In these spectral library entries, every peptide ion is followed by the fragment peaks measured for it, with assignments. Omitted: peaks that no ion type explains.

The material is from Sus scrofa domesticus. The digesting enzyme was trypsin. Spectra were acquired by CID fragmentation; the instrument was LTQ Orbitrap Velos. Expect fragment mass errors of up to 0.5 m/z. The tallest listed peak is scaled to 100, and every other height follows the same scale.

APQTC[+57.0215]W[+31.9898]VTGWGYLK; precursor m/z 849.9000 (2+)
	243.28		7.39 y2-NH3
	398.31		18.33 b4
	463.45		7.64 y4-NH3
	480.33		50.00 y4
	558.22		7.59 b5
	666.39		23.56 y5
	667.56		12.19 y5 13C
	723.44		64.26 y6
	759.46		7.65 b6-NH3
	765.99		8.51 y12(2+)
	776.38		10.35 b6
	814.66		100.00 y13(2+)
	824.54		56.05 y7
	875.61		26.61 b7
	923.60		26.98 y8
	1141.67		28.30 y9
	1142.56		7.20 y9 13C
	1219.60		10.87 b10
	1301.83		30.54 y10
	1302.65		8.50 y10 13C
	1402.74		67.33 y11
	1403.78		47.83 y11 13C
	1513.76		17.97 y12-NH3
	1514.73		8.11 y12-NH3 13C
	1552.65		13.31 b13
Certainty: fairly high

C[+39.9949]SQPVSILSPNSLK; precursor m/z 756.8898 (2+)
	341.21		10.41 b3-H2O
	359.10		15.69 b3
	456.13		10.01 b4
	527.32		13.32 a5
	540.29		3.10 y5-H2O
	555.21		40.58 b5
	558.22		46.80 y5
	559.31		3.58 y5 13C
	577.91		11.02 y11(2+)
	624.20		21.37 b6-H2O
	627.36		4.59 y6-H2O
	645.32		100.00 y6
	646.16		3.37 y6 13C
	685.38		3.82 y13(2+)
	850.49		3.32 b8-H2O
	868.32		82.03 b8
	871.55		8.65 y8
	937.45		5.15 b9-H2O
	955.50		16.30 b9
	958.56		34.64 y9
	1166.60		4.28 b11
	1253.64		3.25 b12
Certainty: fairly high